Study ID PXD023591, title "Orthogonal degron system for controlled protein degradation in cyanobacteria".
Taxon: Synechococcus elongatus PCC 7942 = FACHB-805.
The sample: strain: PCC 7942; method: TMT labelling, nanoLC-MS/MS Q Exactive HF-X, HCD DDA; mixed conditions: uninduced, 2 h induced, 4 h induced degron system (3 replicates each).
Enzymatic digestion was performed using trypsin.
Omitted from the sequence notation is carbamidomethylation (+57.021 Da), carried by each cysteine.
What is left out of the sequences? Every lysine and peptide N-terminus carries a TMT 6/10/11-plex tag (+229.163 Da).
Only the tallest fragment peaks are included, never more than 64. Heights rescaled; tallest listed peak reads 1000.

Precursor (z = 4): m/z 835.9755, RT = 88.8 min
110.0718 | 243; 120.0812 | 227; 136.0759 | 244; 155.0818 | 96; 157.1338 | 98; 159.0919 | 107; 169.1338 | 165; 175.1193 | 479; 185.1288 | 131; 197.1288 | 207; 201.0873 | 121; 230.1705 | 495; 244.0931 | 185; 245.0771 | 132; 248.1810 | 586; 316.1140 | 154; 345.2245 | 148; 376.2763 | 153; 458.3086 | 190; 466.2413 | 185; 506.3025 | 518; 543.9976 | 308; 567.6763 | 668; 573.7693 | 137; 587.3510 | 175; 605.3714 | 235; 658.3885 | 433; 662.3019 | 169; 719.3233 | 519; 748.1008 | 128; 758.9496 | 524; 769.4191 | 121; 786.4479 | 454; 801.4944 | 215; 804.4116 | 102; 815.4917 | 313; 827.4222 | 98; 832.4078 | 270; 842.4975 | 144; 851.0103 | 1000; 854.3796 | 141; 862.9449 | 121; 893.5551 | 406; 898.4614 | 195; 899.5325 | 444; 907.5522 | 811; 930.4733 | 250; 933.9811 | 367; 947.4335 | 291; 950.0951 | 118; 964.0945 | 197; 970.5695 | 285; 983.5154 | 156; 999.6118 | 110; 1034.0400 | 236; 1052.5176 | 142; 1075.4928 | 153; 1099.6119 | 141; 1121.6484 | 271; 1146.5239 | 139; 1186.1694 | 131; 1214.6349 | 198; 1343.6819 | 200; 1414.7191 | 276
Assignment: SQRPRPQPLVQIALIAEDEALQAELAVR
Match confidence: high
Modifications: only the fixed ones; Molecular formula: C144[13C]4H251N42[15N]O44; Calculated monoisotopic mass: 3339.8830 Da; Explained intensity: 60%; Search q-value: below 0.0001; Observed mass: 3339.873 Da
Identified fragments: 851.0103 [b13(2+)], 907.5522 [b14(2+)], 567.6763 [b13(3+)], 758.9496 [b11(2+)], 506.3025 [b11(3+)], 230.1705 [intact tag], 175.1193 [y1], 786.4479 [y7], 899.5325 [y8], 658.3885 [y6], 815.4917 [b12(2+)], 543.9976 [b12(3+)], 970.5695 [y9], 1414.7191 [y13], 1121.6484 [b18(2+)], 605.3714 [b14(3+)], 1343.6819 [y12], 1214.6349 [y11], 964.0945 [b15(2+)], 458.3086 [y4], 587.3510 [y5], 316.1140 [int(AED)], 345.2245 [y3], 842.4975 [b13-NH3(2+)], 1099.6119 [y10], 245.0771 [int(ED)], 1186.1694 [b19(2+)], 185.1288 [int(IA)], 748.1008 [b18(3+)], 769.4191 [y7-NH3], 201.0873 [int(AE)], 999.6118 [b16(2+)], 157.1338 [int(IA-CO)]